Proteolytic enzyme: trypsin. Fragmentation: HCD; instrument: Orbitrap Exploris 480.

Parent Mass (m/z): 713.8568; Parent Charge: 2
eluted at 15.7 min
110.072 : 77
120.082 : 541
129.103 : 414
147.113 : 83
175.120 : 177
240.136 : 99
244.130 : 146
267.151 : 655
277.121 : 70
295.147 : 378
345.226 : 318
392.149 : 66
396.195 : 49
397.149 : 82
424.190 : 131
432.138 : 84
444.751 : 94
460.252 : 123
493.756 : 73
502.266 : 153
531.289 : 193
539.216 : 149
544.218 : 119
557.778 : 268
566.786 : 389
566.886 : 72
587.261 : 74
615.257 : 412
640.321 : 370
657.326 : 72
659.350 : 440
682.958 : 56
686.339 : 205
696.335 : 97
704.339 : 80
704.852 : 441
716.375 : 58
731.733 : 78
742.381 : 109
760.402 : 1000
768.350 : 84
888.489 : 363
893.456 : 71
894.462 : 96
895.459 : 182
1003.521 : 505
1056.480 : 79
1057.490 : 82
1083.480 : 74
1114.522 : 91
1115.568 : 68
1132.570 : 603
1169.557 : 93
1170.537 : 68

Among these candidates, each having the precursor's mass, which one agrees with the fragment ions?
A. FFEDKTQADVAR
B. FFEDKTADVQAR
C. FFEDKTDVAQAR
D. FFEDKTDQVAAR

Selected: A, FFEDKTQADVAR. In terms of matched b and y ions, the counts are 17 for A, 14 for B, 14 for C and 14 for D.

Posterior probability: 0.99
Fragment annotation: 120.08 -> imm. F | 175.12 -> y(1) | 244.13 -> int. DK | 267.15 -> a(2) | 277.12 -> int. FE | 295.15 -> b(2) | 345.23 -> y(3) | 392.15 -> int. FED | 396.20 -> a(3) | 424.19 -> b(3) | 444.75 -> y(8)^2 | 460.25 -> y(4) | 493.76 -> y(9)-NH3^2 | 502.27 -> y(9)^2 | 531.29 -> y(5) | 539.22 -> b(4) | 557.78 -> y(10)-H2O^2 | 566.79 -> y(10)^2 | 640.32 -> y(11)^2 | 659.35 -> y(6) | 704.85 -> prec-H2O^2 | 742.38 -> y(7)-H2O | 760.40 -> y(7) | 768.35 -> b(6) | 888.49 -> y(8) | 1003.52 -> y(9) | 1132.57 -> y(10)